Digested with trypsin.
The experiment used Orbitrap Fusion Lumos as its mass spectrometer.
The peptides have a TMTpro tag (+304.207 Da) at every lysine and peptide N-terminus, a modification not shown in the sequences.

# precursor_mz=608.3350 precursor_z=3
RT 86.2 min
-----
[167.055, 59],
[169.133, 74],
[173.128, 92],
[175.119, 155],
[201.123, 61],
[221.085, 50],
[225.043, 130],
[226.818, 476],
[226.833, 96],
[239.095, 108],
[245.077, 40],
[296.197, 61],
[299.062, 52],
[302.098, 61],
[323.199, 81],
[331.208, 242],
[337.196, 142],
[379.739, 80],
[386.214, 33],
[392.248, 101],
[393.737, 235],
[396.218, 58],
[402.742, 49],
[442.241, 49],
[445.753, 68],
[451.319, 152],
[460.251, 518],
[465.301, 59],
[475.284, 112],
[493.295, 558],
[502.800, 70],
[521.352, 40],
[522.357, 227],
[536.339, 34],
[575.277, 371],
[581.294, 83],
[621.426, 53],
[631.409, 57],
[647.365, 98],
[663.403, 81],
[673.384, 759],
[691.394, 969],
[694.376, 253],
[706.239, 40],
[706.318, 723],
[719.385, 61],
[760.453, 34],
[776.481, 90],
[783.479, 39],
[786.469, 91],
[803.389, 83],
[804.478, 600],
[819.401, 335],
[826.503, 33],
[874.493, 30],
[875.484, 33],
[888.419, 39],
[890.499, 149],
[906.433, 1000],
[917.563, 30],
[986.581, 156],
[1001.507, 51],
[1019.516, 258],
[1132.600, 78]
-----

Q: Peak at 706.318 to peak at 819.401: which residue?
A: Gap of 113.083 observed, consistent with residue mass 113.084 for leucine or isoleucine (L/I).

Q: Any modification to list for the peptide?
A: No.

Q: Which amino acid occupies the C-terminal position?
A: Arginine, R.

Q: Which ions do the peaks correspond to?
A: 175.12 (y1); 331.21 (y3); 460.25 (y4); 575.28 (y5); 706.32 (y6); 819.40 (y7); 906.43 (y8); 1019.52 (y9); 1132.60 (y10); 392.25 (b1); 493.30 (b2); 691.39 (b4); 804.48 (b5); 917.56 (b6); 442.24 (y4-H2O); 888.42 (y8-H2O); 1001.51 (y9-H2O); 475.28 (b2-H2O); 673.38 (b4-H2O); 786.47 (b5-H2O); 986.58 (b7-H2O); 465.30 (a2); 663.40 (a4); 776.48 (a5); 173.13 (LS-CO internal); 201.12 (LS internal); 245.08 (DE internal); 302.10 (DEG internal)

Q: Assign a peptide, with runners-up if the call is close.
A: STPTLLSLMDEGVR
Probability correct: 99%